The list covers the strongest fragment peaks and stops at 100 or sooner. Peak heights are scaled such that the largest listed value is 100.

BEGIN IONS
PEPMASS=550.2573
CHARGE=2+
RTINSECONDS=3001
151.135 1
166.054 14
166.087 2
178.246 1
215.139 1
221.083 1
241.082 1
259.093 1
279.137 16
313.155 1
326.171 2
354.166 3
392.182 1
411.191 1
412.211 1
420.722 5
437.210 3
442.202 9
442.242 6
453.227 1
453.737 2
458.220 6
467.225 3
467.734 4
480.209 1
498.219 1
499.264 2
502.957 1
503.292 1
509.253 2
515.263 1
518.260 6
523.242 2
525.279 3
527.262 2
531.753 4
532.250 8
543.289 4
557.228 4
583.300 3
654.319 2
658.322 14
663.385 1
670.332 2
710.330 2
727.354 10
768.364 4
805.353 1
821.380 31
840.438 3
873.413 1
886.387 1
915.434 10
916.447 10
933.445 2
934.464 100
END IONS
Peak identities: 166.054 -> y(1) | 215.139 -> y(2)-CH4SO | 279.137 -> y(2) | 392.182 -> int. DYL | 411.191 -> b(7)^2 | 442.202 -> y(3) | 442.242 -> b(4) | 467.734 -> b(8)^2 | 518.260 -> precursor-CH4SO^2 | 525.279 -> b(5)-H2O | 543.289 -> b(5) | 557.228 -> y(4) | 658.322 -> b(6) | 821.380 -> b(7) | 886.387 -> y(7) | 916.447 -> b(8)-H2O | 934.464 -> b(8)
Interpretation: GRDLTDYLM(ox) [0.99]
Formula: C46H74N12O17S | Calculated monoisotopic mass: 1098.5016 Da | Cleavages seen: 6 of 8 | Stretches of unproven order: G1-R2, D3-L4
Likely co-fragmented peptide: EEIGSRNFF (2+, m/z 549.76): 166.087 -> y(1) | 259.093 -> b(2) | 313.155 -> y(2) | 583.300 -> y(4) | 670.332 -> y(5) | 727.354 -> y(6) | 840.438 -> y(7) | 933.445 -> b(8)

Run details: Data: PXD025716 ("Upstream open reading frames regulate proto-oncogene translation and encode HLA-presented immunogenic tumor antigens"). Organism(s): Homo sapiens. Recorded for this sample: material: CD34-enriched hematopoietic progenitor cells from mobilized blood; clinical group: benign (no hematological malignancy); extract: HLA class I peptides (W6/32 immunoaffinity); method: nano-LC-MS/MS, Orbitrap Fusion Lumos, CID, positive. The peptides were measured without protease digestion. Fragmented using CID.